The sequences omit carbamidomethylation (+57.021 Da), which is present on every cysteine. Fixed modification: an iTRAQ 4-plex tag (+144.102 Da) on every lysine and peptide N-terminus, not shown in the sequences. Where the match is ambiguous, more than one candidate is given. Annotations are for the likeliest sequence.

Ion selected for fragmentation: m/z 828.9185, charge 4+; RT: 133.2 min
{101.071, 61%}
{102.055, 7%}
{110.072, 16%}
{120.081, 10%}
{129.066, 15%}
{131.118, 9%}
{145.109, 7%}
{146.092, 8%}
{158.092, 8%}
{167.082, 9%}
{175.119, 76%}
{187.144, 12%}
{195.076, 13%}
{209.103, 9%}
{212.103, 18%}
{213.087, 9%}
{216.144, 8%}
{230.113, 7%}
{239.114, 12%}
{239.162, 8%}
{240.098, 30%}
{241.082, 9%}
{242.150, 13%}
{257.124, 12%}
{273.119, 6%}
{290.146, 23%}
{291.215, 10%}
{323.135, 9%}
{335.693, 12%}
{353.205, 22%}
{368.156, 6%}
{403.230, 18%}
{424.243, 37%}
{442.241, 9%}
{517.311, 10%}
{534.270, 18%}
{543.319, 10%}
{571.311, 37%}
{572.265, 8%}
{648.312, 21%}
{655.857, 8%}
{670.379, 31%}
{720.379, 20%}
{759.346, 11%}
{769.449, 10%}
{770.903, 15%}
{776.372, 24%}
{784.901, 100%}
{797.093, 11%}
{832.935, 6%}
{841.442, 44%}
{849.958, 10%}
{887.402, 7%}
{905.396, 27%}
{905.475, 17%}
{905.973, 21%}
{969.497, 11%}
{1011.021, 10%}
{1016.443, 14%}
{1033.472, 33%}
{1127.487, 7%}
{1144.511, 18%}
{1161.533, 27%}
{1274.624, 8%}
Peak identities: 101.071 [Imm-Q]; 102.055 [Imm-E]; 110.072 [Imm-H]; 120.081 [Imm-F]; 145.109 [whole tag]; 158.092 [y1-NH3]; 175.119 [y1]; 209.103 [HA internal]; 212.103 [QT-H2O internal]; 216.144 [b1]; 230.113 [QT internal]; 242.150 [LQ internal]; 257.124 [QQ internal]; 273.119 [y2-NH3]; 290.146 [y2]; 335.693 [b5^2+]; 353.205 [b2]; 403.230 [y3]; 424.243 [b3]; 534.270 [y4]; 543.319 [a4]; 571.311 [b4]; 572.265 [y9-H2O^2+]; 648.312 [y5]; 655.857 [b10^2+]; 670.379 [b5]; 720.379 [b11^2+]; 759.346 [y6-NH3]; 769.449 [b6]; 776.372 [y6]; 784.901 [b12^2+]; 832.935 [b13-NH3^2+]; 841.442 [b13^2+]; 887.402 [y7-H2O]; 905.475 [b14^2+]; 905.973 [b14^2+ M+1]; 969.497 [b15^2+]; 1011.021 [b16-H2O^2+]; 1016.443 [y8-NH3]; 1033.472 [y8]; 1144.511 [y9-NH3]; 1161.533 [y9]; 1274.624 [y10]
Best hit: AHAFVVQQREEELQQTLQQEQNMLDR
Confidence in the match: almost certain, 99%
Modified residues: only the fixed ones; Molecular formula: C137[13C]3H226N43[15N]O47S; Calculated monoisotopic mass: 3311.6439 Da; Error: +0.3 ppm; Explained intensity: 78%; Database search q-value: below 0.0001; Source protein: Plectin (Plec, Q9QXS1); Taxon: Mus musculus; Order taken from the database: Q7-E10, Q19-E20

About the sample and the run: The origin of the sample is Mus musculus. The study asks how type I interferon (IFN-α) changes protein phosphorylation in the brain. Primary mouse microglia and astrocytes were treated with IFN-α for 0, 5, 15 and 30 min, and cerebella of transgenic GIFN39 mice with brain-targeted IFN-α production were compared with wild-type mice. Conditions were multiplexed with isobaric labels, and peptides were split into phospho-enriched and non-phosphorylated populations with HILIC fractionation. Sample details: material: primary astrocytes; extract: singly phosphorylated peptides; fraction: 2. enzyme=trypsin. Spectra were acquired on Q Exactive.